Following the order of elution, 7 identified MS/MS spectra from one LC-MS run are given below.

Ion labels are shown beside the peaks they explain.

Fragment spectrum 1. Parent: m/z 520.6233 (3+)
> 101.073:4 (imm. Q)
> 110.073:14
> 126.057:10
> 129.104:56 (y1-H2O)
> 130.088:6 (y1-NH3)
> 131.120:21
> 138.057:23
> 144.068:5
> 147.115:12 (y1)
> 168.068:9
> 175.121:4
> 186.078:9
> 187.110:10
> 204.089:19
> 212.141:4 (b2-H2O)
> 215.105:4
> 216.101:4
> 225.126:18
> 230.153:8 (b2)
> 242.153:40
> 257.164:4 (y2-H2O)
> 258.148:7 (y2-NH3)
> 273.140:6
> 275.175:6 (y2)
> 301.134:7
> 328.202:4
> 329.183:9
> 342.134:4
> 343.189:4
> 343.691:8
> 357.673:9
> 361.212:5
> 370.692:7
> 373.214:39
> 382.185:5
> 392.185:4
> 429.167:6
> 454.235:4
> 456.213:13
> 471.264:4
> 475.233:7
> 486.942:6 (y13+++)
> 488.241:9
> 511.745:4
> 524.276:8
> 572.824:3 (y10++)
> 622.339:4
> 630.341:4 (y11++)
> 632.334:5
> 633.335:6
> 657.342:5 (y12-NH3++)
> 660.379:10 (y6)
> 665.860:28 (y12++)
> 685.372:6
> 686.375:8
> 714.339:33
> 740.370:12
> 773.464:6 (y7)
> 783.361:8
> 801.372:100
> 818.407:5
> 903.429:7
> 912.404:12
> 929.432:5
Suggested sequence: TKADQDKLSNAIQK 90%
Formula: C65H114N20O24
Matched intensity: 23%
Cleavages seen: 8 of 13
Neutral mass: 1558.848 Da

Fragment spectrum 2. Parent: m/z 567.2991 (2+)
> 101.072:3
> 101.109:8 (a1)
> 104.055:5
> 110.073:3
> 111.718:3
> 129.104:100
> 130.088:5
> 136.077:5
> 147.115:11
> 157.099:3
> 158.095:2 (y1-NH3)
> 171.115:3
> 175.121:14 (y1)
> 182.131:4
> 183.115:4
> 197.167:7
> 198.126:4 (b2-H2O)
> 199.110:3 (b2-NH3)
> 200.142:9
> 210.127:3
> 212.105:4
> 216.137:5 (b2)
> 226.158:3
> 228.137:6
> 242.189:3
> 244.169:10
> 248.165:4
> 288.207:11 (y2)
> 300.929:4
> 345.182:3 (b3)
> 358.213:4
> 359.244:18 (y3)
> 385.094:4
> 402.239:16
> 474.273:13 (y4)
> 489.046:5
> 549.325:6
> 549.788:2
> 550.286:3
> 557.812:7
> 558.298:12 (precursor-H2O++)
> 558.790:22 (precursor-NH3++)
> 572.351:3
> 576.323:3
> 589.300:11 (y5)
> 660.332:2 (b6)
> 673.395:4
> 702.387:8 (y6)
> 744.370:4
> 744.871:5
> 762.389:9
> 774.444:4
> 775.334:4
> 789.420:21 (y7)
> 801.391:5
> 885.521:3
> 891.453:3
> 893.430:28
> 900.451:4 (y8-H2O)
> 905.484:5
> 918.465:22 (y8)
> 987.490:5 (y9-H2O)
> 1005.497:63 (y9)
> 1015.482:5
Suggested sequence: KSESLDDALR 99%
Formula: C46H80N14O19
Matched intensity: 43%
Cleavages seen: 9 of 9
Neutral mass: 1132.584 Da
Probably mixed in: KIMGEFANPK [z=2] - y1 147.115, b2 242.189, y2 244.169, y3 358.213, y5 576.323, y7 762.389, b8 891.453, y8 893.430

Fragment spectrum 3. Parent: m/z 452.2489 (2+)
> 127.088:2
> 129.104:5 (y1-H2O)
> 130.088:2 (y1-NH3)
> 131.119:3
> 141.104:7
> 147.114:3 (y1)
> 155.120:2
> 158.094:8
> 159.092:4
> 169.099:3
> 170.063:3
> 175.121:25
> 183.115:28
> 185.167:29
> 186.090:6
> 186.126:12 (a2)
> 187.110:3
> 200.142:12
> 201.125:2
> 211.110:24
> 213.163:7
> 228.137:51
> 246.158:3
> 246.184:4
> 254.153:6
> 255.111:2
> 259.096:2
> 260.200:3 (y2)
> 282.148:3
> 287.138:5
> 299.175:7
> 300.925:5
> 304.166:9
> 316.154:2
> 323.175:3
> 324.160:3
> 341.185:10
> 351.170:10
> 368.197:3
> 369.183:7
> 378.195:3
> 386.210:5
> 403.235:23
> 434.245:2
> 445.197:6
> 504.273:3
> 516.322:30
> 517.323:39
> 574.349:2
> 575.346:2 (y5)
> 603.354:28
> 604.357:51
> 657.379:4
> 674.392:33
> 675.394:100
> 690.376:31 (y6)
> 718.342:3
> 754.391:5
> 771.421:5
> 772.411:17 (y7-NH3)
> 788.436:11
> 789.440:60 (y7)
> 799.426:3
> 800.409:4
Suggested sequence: NVDVSELK 99%
Formula: C38H66N10O15
Matched intensity: 17%
Cleavages seen: 5 of 7
Neutral mass: 902.483 Da
Probably mixed in: LNASLVER [z=2] - y1 175.121, b2 228.137, b3 299.175, y2 304.166, b4 386.210, y3 403.235, y4 516.322, y5 603.354, y6 674.392, y7 788.436

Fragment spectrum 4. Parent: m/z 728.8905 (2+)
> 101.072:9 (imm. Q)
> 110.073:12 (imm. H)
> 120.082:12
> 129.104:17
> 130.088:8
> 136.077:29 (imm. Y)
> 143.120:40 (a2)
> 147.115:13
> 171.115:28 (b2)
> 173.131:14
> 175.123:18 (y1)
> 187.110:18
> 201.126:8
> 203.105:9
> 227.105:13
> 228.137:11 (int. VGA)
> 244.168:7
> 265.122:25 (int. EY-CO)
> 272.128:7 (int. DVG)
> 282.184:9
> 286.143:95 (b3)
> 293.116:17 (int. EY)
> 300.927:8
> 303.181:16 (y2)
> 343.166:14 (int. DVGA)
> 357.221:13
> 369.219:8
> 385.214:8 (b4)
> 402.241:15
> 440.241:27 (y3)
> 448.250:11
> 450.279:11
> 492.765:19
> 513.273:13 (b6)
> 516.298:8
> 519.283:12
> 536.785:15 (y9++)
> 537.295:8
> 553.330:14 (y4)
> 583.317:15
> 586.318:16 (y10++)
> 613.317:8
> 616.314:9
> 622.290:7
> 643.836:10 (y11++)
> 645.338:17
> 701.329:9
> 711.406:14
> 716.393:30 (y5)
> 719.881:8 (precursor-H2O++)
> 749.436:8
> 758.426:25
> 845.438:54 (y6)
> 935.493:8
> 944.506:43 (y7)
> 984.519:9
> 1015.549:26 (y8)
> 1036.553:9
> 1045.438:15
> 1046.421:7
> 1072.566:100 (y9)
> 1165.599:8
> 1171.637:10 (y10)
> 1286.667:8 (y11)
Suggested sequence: GLDVGAVEYIHQR 99%
Formula: C64H101N19O20
Matched intensity: 63%
Cleavages seen: 11 of 12
Neutral mass: 1455.766 Da

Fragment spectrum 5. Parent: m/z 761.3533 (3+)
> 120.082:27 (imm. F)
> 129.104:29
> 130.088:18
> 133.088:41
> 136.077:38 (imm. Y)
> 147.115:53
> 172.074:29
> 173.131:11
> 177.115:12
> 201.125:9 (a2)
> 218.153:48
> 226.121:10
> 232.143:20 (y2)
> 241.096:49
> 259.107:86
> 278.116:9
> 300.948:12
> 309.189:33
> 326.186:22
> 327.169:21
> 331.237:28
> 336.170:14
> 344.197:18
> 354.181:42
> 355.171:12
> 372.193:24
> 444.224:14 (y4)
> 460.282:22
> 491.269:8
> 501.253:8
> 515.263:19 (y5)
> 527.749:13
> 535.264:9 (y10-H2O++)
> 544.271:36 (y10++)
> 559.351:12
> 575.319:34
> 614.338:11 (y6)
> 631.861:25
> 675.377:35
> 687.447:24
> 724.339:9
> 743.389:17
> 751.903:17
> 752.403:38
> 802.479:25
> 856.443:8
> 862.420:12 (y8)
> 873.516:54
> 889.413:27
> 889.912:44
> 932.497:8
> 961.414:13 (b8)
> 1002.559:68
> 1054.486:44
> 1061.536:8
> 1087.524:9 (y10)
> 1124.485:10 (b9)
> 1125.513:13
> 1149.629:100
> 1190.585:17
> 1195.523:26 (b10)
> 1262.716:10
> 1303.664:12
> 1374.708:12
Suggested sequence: EVDHGFEFYAPQTM[Oxidation]VAPDGR 90%
Formula: C101H144N26O33S
Matched intensity: 16%
Cleavages seen: 8 of 19
Neutral mass: 2281.038 Da

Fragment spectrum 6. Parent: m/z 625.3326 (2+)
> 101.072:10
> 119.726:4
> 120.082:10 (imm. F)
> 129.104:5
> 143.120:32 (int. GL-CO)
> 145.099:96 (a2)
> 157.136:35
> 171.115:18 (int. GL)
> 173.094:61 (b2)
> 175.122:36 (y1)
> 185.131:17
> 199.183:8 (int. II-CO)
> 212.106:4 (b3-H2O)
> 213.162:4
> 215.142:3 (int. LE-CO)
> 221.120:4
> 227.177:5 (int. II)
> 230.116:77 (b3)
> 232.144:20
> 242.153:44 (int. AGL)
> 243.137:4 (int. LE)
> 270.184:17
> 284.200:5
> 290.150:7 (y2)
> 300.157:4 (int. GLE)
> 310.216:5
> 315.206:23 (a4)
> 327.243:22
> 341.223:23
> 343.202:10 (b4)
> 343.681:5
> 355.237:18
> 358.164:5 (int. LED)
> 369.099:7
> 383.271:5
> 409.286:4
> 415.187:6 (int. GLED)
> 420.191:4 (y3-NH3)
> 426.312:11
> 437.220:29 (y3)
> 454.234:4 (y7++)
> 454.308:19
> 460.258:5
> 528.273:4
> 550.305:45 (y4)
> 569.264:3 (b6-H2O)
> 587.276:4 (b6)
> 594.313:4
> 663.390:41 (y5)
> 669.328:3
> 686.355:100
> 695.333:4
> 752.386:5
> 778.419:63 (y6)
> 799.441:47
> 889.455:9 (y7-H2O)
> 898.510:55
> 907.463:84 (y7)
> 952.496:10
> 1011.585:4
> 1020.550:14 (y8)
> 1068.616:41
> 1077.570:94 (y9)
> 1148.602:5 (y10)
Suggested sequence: TAGLEDIIFDR 99%
Formula: C55H88N14O19
Matched intensity: 62%
Cleavages seen: 10 of 10
Neutral mass: 1248.651 Da

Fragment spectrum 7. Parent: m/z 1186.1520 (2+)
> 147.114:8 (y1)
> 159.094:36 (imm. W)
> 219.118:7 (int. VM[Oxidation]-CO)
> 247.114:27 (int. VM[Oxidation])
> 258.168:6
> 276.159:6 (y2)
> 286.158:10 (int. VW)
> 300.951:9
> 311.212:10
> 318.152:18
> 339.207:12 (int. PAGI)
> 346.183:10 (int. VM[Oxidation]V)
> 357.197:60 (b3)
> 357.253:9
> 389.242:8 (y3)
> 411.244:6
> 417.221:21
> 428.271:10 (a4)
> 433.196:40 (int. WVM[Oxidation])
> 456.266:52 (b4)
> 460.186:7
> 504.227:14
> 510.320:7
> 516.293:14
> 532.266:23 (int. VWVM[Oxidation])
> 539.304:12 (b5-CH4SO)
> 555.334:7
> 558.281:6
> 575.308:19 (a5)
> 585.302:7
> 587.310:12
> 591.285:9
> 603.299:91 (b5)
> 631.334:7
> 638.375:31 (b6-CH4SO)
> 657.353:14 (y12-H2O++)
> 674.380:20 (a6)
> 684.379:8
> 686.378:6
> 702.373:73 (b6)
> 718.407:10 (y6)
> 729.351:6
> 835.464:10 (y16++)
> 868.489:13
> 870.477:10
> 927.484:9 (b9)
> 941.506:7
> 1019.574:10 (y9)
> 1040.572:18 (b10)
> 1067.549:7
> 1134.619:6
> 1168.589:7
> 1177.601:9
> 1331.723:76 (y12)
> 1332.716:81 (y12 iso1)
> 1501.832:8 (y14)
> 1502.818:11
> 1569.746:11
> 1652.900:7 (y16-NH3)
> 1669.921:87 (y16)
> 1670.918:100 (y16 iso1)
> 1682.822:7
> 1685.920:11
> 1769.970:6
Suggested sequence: AVWVM[Oxidation]VPAGIPTNSTIDTLIEK 99%
Formula: C107H175N25O33S
Matched intensity: 77%
Cleavages seen: 12 of 21
Neutral mass: 2370.289 Da

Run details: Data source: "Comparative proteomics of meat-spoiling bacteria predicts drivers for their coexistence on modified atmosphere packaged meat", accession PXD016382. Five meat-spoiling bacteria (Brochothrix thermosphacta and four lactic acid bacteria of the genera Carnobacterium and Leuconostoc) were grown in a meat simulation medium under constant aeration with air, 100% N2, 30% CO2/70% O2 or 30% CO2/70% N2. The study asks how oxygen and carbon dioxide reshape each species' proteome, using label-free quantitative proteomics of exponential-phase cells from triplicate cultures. Conditions of this sample: material: bacterial cells; medium: meat simulation medium; time: exponential growth phase. The digest was prepared with trypsin. Recorded with HCD fragmentation (instrument: Q Exactive HF-X).